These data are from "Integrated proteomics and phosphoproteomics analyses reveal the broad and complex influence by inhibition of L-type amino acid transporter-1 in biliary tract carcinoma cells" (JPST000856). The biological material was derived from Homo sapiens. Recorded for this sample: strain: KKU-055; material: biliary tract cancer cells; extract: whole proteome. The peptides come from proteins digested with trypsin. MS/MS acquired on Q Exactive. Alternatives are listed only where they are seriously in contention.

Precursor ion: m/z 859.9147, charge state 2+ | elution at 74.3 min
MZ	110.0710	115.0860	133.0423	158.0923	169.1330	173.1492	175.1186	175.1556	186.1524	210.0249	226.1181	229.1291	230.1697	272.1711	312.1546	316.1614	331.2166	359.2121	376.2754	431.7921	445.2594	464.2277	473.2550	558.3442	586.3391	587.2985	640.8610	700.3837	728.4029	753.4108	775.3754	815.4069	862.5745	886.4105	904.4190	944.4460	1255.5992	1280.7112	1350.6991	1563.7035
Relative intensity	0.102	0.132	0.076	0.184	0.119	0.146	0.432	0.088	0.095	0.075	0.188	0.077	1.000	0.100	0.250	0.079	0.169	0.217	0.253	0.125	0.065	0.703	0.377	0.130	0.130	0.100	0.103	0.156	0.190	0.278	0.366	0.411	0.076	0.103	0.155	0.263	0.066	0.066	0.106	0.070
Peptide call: [+229.1629]-ENINDEPVDMSAR, probability 0.99
Mods: a TMT 6/10/11-plex tag on the N-terminus
Precursor mass error: +0.3 ppm
Protein: Transcriptional repressor p66-beta (GATAD2B, Q8WXI9)
Protein positions: 98-110
Neutral mass: 1717.815 Da
Stretches of unproven order: P7-D9, M10-A12
Fragment assignments: 175.1186 y1, 464.2277 y4, 775.3754 y7, 904.4190 y8, 359.2121 b1, 473.2550 b2, 586.3391 b3, 700.3837 b4, 815.4069 b5, 944.4460 b6, 1255.5992 b9, 158.0923 y1-NH3, 229.1291 y2-NH3, 316.1614 y3-NH3, 886.4105 y8-H2O, 331.2166 a1, 445.2594 a2, 558.3442 a3, 312.1546 int PVD, 230.1697 cleaved tag